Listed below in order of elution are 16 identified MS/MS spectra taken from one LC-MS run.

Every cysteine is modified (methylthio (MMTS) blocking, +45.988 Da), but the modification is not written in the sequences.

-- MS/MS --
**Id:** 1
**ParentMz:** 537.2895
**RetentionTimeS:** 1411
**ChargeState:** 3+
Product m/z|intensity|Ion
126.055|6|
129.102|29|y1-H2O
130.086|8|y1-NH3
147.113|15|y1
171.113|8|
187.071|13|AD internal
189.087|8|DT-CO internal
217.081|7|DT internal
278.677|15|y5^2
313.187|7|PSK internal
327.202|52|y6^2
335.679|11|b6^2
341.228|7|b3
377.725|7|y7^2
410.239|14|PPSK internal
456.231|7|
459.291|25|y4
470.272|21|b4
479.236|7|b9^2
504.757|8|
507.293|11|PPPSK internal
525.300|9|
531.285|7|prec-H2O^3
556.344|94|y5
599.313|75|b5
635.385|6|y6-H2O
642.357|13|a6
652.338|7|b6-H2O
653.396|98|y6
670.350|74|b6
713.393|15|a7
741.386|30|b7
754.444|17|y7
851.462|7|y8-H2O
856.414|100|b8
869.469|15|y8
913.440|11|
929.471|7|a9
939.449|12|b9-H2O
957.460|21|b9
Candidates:
1. RALEEAADTPPPSKK, probability 99%

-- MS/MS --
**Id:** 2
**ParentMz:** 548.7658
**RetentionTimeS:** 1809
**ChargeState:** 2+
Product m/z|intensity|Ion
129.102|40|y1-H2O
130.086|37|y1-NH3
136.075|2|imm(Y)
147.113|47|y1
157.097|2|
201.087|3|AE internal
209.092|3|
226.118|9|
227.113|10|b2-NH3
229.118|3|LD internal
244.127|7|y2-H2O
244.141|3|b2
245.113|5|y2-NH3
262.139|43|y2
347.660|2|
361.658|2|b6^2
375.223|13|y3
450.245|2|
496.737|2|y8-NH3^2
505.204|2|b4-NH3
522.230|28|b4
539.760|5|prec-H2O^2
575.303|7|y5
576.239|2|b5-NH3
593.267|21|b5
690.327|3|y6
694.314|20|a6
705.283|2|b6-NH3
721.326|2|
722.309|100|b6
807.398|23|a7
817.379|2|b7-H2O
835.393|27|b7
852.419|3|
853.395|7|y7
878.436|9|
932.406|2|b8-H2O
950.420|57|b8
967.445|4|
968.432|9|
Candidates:
1. SRYDAELDK, probability 99%

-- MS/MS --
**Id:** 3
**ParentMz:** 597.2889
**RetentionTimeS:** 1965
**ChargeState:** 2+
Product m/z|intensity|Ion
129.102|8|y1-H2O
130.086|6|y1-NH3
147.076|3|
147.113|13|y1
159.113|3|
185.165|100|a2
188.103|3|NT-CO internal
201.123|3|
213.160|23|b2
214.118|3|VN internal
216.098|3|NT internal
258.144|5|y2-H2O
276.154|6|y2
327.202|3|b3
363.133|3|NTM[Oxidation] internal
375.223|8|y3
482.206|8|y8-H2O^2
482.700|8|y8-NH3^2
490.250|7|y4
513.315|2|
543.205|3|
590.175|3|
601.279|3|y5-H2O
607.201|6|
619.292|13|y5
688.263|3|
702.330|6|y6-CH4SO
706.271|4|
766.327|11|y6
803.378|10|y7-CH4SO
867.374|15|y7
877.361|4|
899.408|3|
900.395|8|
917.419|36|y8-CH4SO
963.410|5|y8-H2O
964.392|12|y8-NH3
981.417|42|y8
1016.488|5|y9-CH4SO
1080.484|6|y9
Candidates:
1. LVNTM[Oxidation]EDVEK, probability 99%

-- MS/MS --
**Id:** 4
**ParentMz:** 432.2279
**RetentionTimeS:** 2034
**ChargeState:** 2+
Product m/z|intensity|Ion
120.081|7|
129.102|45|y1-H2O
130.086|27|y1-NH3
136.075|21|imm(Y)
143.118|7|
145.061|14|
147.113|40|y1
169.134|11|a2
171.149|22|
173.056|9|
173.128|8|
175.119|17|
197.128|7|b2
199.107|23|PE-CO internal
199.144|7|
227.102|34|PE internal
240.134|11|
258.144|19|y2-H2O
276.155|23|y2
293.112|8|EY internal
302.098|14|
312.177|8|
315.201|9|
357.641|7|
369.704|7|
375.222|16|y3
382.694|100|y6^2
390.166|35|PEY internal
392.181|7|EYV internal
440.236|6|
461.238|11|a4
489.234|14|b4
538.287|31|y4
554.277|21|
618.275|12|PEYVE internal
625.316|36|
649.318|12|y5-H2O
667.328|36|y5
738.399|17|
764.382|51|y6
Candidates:
1. VPEYVEK, probability 99%

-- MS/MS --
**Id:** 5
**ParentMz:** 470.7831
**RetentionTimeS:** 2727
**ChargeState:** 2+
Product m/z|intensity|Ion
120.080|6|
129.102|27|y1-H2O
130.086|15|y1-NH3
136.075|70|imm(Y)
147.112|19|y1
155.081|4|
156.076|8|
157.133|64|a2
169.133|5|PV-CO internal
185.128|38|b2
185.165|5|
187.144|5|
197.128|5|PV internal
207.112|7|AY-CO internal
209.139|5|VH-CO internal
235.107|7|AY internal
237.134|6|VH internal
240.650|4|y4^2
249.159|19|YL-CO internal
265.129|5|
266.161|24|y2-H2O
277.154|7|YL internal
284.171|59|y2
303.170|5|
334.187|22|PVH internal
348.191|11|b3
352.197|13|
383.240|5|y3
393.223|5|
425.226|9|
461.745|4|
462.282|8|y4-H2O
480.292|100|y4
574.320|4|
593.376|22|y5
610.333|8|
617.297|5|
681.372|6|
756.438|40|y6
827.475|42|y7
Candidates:
1. IAYLPVHK, probability 99%

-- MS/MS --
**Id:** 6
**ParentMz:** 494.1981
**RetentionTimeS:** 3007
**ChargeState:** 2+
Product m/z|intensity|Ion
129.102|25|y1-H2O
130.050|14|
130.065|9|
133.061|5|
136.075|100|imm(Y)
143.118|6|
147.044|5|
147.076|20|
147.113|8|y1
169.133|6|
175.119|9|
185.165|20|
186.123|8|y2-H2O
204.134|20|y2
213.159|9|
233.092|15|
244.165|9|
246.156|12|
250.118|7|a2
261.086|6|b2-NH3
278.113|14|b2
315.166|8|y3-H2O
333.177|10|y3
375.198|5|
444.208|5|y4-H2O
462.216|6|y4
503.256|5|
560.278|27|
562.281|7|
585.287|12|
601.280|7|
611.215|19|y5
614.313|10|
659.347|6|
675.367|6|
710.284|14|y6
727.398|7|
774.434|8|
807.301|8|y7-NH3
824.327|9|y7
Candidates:
1. YNVCEEGK, probability 99%

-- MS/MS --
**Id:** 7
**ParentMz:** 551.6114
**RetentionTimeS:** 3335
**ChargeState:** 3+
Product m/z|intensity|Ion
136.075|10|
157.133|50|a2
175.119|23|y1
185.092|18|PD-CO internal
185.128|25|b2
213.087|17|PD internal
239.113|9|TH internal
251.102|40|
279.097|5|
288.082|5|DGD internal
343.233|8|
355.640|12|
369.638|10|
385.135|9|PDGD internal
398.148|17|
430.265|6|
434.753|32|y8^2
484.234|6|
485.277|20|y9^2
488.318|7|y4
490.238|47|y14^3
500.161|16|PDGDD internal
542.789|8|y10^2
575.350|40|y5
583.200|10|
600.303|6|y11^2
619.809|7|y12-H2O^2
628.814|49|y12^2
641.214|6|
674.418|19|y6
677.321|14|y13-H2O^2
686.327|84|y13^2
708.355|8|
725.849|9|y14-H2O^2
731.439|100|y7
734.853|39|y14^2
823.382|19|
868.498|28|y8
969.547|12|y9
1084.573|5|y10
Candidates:
1. LAPDGDDTHGVSTLVR, probability 99%
Probably mixed in: DYDYDSPVK [z=2] - 279.097: b2, 343.233: y3, 430.265: y4, 708.355: y6, 823.382: y7

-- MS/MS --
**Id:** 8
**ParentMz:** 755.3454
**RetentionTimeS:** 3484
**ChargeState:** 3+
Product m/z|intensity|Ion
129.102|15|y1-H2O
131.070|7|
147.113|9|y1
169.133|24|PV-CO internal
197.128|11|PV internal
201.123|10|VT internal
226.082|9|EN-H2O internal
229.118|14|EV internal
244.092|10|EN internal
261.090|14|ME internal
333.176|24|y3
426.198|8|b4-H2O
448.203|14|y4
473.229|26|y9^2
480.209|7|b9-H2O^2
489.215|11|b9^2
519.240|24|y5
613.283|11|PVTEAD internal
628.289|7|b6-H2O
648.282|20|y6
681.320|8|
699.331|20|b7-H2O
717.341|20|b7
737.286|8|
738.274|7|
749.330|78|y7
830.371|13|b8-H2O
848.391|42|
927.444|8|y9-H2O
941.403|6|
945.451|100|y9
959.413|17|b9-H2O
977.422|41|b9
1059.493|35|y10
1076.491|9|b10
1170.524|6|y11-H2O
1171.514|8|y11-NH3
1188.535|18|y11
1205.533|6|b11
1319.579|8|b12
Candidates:
1. EGKETTAMEVENPVTEADGEK, probability 99%

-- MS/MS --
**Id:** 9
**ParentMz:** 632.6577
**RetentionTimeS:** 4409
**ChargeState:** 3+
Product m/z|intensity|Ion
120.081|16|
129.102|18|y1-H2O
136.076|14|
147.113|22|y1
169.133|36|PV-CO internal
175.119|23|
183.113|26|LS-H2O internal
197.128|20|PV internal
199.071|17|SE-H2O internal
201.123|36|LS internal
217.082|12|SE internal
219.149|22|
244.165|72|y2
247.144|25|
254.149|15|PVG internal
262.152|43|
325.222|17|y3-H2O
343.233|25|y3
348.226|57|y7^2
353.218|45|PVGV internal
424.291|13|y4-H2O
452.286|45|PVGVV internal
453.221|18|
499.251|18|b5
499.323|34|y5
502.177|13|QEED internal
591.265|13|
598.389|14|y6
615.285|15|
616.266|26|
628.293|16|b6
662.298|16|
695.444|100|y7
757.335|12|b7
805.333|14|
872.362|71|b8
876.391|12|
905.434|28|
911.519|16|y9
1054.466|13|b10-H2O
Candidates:
1. SPSVQEEDLSEPVGVVPK, probability 98%

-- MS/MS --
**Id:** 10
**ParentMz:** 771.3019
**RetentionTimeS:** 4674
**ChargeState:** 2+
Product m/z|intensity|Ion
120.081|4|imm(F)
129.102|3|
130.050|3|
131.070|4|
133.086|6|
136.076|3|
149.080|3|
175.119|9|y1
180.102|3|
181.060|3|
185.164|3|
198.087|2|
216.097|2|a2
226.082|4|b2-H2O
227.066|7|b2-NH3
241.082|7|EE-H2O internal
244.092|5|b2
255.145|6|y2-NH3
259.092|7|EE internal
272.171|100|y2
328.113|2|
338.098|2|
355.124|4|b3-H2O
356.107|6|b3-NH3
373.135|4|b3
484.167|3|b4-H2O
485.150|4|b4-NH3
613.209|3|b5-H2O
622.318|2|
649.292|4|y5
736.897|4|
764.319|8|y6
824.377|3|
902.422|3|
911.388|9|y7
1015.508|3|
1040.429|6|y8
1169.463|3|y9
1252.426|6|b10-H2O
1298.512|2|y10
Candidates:
1. QDEEEFDDFDPR, probability 99%

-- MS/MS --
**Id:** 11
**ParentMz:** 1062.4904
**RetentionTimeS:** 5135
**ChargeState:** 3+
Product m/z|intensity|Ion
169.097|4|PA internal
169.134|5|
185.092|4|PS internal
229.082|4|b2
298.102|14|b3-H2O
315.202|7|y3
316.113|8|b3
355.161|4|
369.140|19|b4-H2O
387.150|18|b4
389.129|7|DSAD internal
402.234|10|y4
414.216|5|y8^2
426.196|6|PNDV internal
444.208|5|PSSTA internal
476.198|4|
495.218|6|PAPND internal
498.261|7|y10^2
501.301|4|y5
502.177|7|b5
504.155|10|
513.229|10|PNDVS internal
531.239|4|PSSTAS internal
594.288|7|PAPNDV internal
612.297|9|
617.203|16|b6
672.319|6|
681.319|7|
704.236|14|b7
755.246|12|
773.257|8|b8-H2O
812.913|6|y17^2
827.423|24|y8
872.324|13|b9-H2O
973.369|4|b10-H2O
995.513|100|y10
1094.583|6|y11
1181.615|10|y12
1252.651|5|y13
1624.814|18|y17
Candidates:
1. [Acetyl]-ADSADDSSVTTSADPVPSSTASVPAPNDVSPAK, probability 90%

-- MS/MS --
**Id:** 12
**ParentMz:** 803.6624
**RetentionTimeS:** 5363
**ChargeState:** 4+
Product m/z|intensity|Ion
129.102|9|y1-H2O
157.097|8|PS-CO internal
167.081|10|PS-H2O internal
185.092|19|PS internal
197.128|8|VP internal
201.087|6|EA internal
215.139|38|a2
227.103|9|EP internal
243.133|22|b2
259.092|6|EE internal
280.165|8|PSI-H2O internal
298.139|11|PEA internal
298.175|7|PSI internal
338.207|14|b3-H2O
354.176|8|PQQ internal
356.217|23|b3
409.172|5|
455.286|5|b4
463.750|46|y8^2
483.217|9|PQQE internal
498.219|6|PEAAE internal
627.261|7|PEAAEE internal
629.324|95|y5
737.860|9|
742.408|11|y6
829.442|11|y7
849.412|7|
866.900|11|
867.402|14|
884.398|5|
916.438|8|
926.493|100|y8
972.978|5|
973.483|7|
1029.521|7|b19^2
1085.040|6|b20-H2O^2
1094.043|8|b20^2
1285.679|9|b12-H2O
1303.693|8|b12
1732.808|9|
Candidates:
1. EILVPAHVEDTVKEPEAAEEVPSIPQQEK, probability 90%

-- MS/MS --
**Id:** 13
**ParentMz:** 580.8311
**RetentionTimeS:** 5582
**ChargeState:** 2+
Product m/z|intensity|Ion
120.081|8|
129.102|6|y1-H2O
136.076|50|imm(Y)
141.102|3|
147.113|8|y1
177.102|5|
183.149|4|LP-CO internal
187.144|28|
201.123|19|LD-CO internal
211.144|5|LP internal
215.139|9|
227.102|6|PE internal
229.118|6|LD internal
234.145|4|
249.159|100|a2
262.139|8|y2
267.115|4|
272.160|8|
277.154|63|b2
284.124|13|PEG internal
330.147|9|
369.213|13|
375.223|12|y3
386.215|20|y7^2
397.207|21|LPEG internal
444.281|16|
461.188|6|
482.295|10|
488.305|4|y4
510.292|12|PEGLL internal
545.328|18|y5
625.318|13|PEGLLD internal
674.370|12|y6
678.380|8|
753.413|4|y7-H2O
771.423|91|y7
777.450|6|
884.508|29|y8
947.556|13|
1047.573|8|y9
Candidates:
1. IYLPEGLLDK, probability 99%
Probably mixed in: TLGLVSFPISK [z=2] - 215.139: b2, 234.145: y2, 272.160: b3, 444.281: y4, 678.380: y6, 777.450: y7, 947.556: y9

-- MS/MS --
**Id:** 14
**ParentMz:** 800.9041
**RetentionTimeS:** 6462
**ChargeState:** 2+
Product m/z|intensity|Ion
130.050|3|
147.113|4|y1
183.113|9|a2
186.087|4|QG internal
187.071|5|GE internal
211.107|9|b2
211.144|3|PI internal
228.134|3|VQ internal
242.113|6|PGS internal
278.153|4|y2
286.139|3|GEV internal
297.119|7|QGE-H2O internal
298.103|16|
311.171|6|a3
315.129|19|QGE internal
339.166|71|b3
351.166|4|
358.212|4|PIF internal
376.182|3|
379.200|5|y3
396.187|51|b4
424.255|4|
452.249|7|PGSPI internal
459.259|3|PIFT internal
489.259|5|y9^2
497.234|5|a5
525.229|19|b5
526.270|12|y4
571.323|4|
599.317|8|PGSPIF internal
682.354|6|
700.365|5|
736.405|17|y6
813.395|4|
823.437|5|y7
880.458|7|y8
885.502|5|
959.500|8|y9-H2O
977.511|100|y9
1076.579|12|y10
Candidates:
1. [Gln->pyro-Glu]-QVQGEVPGSPIFTMK, probability 99%

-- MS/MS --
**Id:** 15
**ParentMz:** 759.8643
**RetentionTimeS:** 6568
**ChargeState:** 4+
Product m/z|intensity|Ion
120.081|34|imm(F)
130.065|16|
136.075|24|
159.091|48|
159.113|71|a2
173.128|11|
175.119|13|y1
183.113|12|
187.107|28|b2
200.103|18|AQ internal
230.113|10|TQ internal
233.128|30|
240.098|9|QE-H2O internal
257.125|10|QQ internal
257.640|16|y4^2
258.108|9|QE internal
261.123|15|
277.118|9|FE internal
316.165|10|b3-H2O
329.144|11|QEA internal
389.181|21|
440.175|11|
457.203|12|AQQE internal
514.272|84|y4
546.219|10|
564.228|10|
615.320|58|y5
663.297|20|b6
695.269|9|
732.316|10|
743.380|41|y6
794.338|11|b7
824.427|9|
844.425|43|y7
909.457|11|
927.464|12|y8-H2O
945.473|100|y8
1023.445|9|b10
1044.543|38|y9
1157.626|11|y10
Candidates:
1. VSFEEAMSAANSAQQEAQLVTTQTPQNR, probability 90%

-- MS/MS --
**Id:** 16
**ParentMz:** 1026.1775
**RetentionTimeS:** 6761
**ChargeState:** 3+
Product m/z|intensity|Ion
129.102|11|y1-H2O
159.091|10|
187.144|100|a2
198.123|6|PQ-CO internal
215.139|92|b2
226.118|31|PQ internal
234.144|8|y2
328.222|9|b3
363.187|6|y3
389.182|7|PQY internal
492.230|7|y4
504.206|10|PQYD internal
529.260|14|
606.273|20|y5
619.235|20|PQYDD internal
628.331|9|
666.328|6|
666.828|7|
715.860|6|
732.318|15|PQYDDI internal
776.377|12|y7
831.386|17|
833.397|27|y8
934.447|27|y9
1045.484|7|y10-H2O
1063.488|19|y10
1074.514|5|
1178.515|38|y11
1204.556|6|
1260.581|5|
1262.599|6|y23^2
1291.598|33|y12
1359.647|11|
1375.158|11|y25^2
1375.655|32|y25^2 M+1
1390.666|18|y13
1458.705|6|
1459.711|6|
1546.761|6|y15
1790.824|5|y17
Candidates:
1. TILPQYDDIVKDEGVVLDETGGINEESK, probability 99%

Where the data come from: Sample origin: Marchantia polymorpha. Protein digestion was performed with trypsin. Fragmentation by HCD; spectra measured on Orbitrap Exploris 480.